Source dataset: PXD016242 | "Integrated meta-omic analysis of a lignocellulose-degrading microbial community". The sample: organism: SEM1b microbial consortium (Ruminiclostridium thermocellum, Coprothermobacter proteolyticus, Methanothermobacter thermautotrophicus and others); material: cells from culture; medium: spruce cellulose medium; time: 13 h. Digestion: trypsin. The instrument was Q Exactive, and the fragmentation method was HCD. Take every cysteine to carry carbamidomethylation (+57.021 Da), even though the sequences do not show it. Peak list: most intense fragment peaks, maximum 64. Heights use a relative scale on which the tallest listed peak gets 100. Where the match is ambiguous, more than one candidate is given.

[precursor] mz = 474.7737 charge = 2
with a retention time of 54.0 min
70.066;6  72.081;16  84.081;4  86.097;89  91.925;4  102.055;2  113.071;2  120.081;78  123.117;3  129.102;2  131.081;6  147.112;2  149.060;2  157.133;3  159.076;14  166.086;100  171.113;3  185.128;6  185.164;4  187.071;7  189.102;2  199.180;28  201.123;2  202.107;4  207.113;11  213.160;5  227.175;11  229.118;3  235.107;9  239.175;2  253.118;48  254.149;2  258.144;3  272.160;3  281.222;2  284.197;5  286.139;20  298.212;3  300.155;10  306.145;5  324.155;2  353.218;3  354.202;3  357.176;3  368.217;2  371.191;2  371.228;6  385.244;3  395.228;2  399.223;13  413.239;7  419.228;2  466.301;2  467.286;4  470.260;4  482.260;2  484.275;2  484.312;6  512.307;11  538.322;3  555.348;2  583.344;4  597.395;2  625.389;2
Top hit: LLGEVIASF, almost certain
PTMs: none | Chemical formula: C45H73N9O13 | Theoretical neutral mass: 947.5328 Da | Precursor mass error: +0.1 ppm | Bond coverage: 7 of 8 | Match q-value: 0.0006 | From protein: 5,10-methylenetetrahydromethanopterin reductase (mer, O27784) | Position in protein: 313-321 | Taxon: Methanothermobacter thermautotrophicus | Order taken from the database: none
Peak labels: y(1)+ (166.086); y(2)+ (253.118); y(3)+ (324.155); b(2)+ (227.175); b(3)+ (284.197); b(4)+ (413.239); b(5)+ (512.307); b(6)+ (625.389); y(2)-H2O+ (235.107); y(3)-H2O+ (306.145); y(4)-H2O+ (419.228); b(4)-H2O+ (395.228); a(2)+ (199.180); a(4)+ (385.244); a(5)+ (484.312); a(6)+ (597.395); internal-AS-CO (131.081); internal-IA-CO (157.133); internal-AS (159.076); internal-LG (171.113); internal-IA (185.128); internal-VI-CO (185.164); internal-GE (187.071); internal-EV-CO (201.123); internal-VI (213.160); internal-EV (229.118); internal-IAS-H2O (254.149); internal-IAS (272.160); internal-GEV (286.139); internal-LGE (300.155); internal-VIAS (371.228); internal-LGEV (399.223); imm V (72.081); imm L/I (86.097); imm E (102.055); imm F (120.081)